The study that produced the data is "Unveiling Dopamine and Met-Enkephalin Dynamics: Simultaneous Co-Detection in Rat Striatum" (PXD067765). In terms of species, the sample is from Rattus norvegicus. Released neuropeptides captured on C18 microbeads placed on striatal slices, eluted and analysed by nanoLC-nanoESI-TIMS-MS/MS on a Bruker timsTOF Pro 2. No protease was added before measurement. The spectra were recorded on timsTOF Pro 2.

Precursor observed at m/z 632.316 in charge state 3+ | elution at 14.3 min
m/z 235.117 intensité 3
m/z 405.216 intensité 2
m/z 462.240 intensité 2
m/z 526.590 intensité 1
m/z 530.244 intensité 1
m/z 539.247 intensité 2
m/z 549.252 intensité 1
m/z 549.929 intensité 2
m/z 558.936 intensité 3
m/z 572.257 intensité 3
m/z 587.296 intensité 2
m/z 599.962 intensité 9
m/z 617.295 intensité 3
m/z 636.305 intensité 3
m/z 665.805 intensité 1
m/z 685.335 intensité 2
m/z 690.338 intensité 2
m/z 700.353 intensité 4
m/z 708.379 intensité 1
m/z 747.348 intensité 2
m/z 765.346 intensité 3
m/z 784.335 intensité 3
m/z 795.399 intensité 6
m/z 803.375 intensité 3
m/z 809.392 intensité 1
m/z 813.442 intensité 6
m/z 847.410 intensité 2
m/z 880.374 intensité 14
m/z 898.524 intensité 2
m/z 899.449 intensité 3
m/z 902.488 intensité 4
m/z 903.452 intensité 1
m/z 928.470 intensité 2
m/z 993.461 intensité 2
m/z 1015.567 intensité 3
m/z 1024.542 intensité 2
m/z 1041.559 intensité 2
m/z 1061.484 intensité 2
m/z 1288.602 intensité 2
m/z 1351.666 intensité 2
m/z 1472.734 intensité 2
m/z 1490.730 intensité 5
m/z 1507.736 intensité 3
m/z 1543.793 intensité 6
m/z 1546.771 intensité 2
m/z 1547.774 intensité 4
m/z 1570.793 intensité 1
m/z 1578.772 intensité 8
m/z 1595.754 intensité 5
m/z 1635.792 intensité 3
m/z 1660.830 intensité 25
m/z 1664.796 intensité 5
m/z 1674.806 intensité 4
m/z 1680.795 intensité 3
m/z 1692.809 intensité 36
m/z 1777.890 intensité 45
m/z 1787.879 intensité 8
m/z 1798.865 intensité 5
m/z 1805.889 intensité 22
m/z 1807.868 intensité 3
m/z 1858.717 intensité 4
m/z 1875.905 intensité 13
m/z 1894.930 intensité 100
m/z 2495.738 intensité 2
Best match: PHAVGSSEDLKKEEAGGIA
P(correct): 0.99
Molecular formula: C80H131N23O30 | Explained intensity: 75% | Bond coverage: 14 of 18 | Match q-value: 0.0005 | Residues whose order the peaks leave open: K11-E14
Ion assignments:
235.117	b2+
405.216	b4+
462.240	b5+
599.962	y18+++
636.305	b7+
747.348	b8-H2O+
765.346	b8+
795.399	y16++
809.392	b16-H2O++
880.374	b9+
899.449	y18++
902.488	y9+
903.452	b18++
993.461	b10+
1015.567	y10+
1472.734	y15-H2O+
1490.730	y15+
1507.736	b14+
1578.772	b15+
1635.792	b16+
1660.830	y17+
1664.796	a17+
1674.806	b17-H2O+
1692.809	b17+
1777.890	a18+
1787.879	b18-H2O+
1805.889	b18+
1894.930	precursor+